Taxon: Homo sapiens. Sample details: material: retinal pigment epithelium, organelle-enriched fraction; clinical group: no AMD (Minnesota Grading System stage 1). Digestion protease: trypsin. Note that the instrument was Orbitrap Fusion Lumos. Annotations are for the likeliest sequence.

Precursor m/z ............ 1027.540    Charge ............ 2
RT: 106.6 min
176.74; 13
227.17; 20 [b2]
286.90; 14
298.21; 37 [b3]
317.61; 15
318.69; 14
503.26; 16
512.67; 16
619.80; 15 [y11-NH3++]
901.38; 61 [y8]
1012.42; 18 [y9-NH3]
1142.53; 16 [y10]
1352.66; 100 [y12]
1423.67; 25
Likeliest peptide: ILAVSFAPLIQPC[Carbamidomethyl]HSESGK 0.90
Modifications: carbamidomethylation on C13
Molecular formula: C92H148N24O27S
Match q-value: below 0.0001
Organism: Homo sapiens
Neutral mass: 2053.065 Da
Order not fixed by the main ion series: V4-A7, P8-L9, I10-Q11, P12-K19